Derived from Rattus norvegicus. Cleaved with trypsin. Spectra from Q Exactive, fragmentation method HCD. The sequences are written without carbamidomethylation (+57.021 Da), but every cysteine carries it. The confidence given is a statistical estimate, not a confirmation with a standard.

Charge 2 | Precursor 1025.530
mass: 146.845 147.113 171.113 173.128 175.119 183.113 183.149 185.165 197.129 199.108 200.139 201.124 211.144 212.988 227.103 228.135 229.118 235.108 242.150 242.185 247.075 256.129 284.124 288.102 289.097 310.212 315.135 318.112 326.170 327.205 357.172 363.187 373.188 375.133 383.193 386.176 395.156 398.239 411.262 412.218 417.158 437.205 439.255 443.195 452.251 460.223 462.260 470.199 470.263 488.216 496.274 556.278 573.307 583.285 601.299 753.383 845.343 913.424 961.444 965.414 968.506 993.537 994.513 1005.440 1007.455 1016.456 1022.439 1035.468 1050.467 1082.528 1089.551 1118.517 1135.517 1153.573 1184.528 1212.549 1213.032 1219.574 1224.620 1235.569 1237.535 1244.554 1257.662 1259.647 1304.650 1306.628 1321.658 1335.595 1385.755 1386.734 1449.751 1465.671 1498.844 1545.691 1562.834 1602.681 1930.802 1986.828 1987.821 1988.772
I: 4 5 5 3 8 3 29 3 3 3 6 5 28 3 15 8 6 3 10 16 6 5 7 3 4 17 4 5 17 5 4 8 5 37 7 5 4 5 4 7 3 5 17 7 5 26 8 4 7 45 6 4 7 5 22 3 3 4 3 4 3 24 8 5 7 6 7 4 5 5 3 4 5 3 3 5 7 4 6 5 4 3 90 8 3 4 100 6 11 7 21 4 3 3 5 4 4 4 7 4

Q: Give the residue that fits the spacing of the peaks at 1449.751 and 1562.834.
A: The gap comes to 113.083. The residue that fits is leucine or isoleucine (L/I), residue mass 113.084.

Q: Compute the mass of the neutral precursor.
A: 2049.045 Da, which is the difference m/z − 1.00728 multiplied by 2.

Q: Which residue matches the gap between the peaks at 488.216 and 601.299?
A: The gap amounts to 113.083; the matching residue is leucine or isoleucine (L/I) at residue mass 113.084.

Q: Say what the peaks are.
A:
ion	m/z
y1	175.119
y4	462.260
y9	1082.528
y10	1153.573
y11	1224.620
y12	1321.658
y13	1449.751
y14	1562.834
b2	247.075
b3	318.112
b4	375.133
b5	488.216
b6	601.299
y12-CH4SO	1257.662
y13-CH4SO	1385.755
y14-CH4SO	1498.844
b6-H2O	583.285
a5	460.223
a6	573.307
int. AGL	242.150
int. MAGL	373.188

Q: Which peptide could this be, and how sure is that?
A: DMAGLLKPAACTM[+15.9949]LVSSLR - confident, 99%

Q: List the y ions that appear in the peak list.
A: y1, y4, y9, y10, y11, y12, y13 and y14.

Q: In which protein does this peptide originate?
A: Pyruvate carboxylase, mitochondrial (Pc, P52873), residues 742 to 760.